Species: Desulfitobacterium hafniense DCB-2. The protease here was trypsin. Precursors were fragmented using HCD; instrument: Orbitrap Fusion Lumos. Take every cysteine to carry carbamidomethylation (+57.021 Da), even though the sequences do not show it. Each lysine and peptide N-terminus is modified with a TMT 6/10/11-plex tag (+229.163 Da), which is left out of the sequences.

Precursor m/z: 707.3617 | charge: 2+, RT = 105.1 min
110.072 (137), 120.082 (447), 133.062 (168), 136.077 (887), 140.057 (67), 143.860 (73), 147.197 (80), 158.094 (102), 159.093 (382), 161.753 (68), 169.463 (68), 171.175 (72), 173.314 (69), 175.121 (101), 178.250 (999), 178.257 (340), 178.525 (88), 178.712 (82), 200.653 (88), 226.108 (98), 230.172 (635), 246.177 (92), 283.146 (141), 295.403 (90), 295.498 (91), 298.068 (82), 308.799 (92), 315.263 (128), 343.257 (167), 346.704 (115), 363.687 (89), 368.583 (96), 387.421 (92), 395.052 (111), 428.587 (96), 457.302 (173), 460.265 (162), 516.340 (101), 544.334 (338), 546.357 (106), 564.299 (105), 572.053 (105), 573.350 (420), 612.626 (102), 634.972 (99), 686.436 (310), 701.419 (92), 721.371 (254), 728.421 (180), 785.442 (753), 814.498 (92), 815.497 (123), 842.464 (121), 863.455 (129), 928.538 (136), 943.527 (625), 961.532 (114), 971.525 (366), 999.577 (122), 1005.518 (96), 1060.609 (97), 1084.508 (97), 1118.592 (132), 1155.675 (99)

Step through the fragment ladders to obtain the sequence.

The neutral mass of the precursor (m/z 707.3617, 2+) is 1412.709 Da.

b ladder from the N-terminus, baseline proton = 1.007:
b1 343.257: +342.250 = L/I with the terminal +229.16
b2 457.302: +114.045 = N
b3 544.334: +87.032 = S
b5 728.421: +184.087 = a gap (could be P + S, in either order)
b6 785.442: +57.021 = G
b7 971.525: +186.083 = W
b8 1118.592: +147.067 = F
End of the b ladder to MH+ - H2O: 277.11 = a gap (could be N + Y, in either order)

These singly charged ions give only part of the sequence: LNS[184.087 Da]GWF[277.11 Da]. Mass does not tell L from I, so L stands for either.

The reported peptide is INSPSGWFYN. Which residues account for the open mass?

184.087: PS, 184.085 by calculation
277.11: YN, 277.106 by calculation
Peptide mass: 1412.693 Da (calculated).

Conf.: near certain
Annotation: y1 = 133.062, b1 = 343.257, b2 = 457.302, b3 = 544.334, b5 = 728.421, b6 = 785.442, b7 = 971.525, b8 = 1118.592, a1 = 315.263, a3 = 516.340, a7 = 943.527, F immonium = 120.082, Y immonium = 136.077, W immonium = 159.093, intact tag = 230.172